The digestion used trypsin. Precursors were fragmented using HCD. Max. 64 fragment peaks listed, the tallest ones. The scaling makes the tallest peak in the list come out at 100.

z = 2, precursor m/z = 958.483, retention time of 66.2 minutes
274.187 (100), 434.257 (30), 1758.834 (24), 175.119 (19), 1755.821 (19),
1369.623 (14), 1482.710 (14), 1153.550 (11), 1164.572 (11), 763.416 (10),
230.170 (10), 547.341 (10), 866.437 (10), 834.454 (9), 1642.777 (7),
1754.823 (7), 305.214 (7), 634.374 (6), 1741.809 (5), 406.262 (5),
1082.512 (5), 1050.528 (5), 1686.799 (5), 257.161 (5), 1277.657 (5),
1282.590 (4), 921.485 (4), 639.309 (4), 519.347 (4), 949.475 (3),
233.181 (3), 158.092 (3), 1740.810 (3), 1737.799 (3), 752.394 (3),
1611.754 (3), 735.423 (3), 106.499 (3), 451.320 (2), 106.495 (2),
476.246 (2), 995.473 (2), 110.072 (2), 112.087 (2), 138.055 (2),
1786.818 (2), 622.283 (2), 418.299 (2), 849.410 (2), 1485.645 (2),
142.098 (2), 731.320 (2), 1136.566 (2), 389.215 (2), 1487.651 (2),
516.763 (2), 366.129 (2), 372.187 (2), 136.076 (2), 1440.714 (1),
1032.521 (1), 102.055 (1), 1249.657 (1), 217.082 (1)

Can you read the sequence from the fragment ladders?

The precursor's neutral mass is 1914.951 Da, given m/z 958.483 and charge 2+.

The y-ion series, read from the C-terminus, with a start of 19.018 (water plus a proton):
y1 175.119: +156.101 = R
y2 274.187: +99.068 = V
y3 389.215: +115.028 = D
y4 476.246: +87.031 = S
y5 639.309: +163.063 = Y
y6 752.394: +113.085 = L/I
y7 866.437: +114.043 = N
y8 995.473: +129.036 = E
y9 1082.512: +87.039 = S
y10 1153.550: +71.038 = A
y11 1282.590: +129.040 = E
y12 1369.623: +87.033 = S
y13 1482.710: +113.087 = L/I
MH+ - last y ion: 433.25 = E with the terminal +304.21

b ladder as read from the N-terminus, with a proton (1.007) as the base:
b1 434.257: +433.250 = E with the terminal +304.21
b2 547.341: +113.084 = L/I
b3 634.374: +87.033 = S
b4 763.416: +129.042 = E
b5 834.454: +71.038 = A
b6 921.485: +87.031 = S
b7 1050.528: +129.043 = E
b8 1164.572: +114.044 = N
b9 1277.657: +113.085 = L/I
b10 1440.714: +163.057 = Y
b12 1642.777: +202.063 = perhaps A + M, or D + S (order unknown)
From the last b ion to the whole peptide (MH+ - H2O): 255.17 = perhaps R + V (order unknown)

The match is (+304.21)-EISEASENIYSDVR (calculated mass 1914.950 Da). Telling L from I takes more than these masses.

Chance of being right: 0.99
Peaks accounted for:
ion	m/z
y1	175.119
y2	274.187
y3	389.215
y4	476.246
y5	639.309
y6	752.394
y7	866.437
y8	995.473
y9	1082.512
y10	1153.550
y11	1282.590
y12	1369.623
y13	1482.710
b1	434.257
b2	547.341
b3	634.374
b4	763.416
b5	834.454
b6	921.485
b7	1050.528
b8	1164.572
b9	1277.657
b10	1440.714
b12	1642.777
y1-NH3	158.092
y2-NH3	257.161
y3-NH3	372.187
y5-NH3	622.283
y7-NH3	849.410
b7-H2O	1032.521
a1	406.262
a2	519.347
a4	735.423
a9	1249.657
parent-H2O^2	949.475
int. SE	217.082
int. YSD	366.129
immonium E	102.055
immonium R-NH3	112.087
immonium Y	136.076
cleaved tag	305.214